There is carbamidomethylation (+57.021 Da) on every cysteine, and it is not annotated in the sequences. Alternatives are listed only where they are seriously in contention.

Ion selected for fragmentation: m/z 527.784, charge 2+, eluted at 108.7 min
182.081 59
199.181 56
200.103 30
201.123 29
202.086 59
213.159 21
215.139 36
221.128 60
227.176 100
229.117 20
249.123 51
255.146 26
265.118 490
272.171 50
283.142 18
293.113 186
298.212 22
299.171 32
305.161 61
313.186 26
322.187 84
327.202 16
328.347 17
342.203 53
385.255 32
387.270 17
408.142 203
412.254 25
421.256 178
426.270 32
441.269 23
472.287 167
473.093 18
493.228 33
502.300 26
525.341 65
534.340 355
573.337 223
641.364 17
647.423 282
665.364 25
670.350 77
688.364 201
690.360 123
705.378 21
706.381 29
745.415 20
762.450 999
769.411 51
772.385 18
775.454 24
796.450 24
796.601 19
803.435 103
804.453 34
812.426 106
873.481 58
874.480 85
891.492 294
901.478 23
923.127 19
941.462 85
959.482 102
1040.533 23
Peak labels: y2 (322.187), y3 (421.256), y4 (534.340), y5 (647.423), y6 (762.450), y7 (891.492), b2 (293.113), b3 (408.142), y2-NH3 (305.161), y7-H2O (873.481), a2 (265.118), int IL-CO (199.181), int DI-CO (201.123), int LV (213.159), int IL (227.176), int DI (229.117), int DIL (342.203), int DILV (441.269)
Putative IDs:
  YQ(deam)DILVFR [99%]
Formula: C50H75N11O14 | Theoretical neutral mass: 1053.5495 Da | Bond coverage: 6 of 7 | Protein: Spermidine synthase (SRM, P19623) | Taxon: Homo sapiens | Neutral mass: 1053.553 Da

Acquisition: In terms of species, the sample is from Homo sapiens. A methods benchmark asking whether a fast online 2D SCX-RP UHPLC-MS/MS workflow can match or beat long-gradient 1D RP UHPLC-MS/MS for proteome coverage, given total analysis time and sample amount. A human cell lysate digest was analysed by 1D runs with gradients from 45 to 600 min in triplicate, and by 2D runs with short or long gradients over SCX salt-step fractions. Proteins were subjected to digestion with trypsin. Ion dissociation was performed by HCD.